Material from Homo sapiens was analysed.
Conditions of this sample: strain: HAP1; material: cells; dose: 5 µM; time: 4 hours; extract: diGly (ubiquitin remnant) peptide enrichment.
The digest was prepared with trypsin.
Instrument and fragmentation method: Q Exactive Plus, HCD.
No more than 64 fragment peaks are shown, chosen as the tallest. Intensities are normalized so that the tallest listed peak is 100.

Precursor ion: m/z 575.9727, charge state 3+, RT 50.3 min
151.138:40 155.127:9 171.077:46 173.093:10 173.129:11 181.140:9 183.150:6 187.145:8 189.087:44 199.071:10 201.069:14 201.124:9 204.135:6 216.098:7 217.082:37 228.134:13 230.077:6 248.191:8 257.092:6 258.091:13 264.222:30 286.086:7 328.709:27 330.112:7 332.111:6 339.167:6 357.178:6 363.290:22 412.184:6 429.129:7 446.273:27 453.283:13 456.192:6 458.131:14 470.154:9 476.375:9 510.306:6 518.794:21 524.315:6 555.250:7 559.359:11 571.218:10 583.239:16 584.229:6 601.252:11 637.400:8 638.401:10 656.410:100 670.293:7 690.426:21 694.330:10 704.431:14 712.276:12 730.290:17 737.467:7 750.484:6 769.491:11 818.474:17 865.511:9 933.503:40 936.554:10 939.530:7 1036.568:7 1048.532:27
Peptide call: EDENLEVQIPLK[GG]GK
Certainty: fairly high
Could also be: EDENLEVQIPLKGK[GG], very low
The fragments leave the site open.
Modified residues: a diglycine remnant of ubiquitin on K12
Explained intensity: 33%
Bond coverage: 7 of 13
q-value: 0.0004
Protein: Protocadherin-20 (PCDH20, Q8N6Y1)
Location: 922-935
Organism: Homo sapiens
Neutral mass: 1724.896 Da
Annotation (first sequence): 204.135 = y2; 446.273 = y3; 559.359 = y4; 656.410 = y5; 328.709 = y5²⁺; 769.491 = y6; 601.252 = b5; 730.290 = b6; 470.154 = b4-H2O; 583.239 = b5-H2O; 712.276 = b6-H2O; 217.082 = a2; 339.167 = int ENL-H2O; 357.178 = int ENL; 453.283 = int PLK[GG]; 510.306 = int PLK[GG]G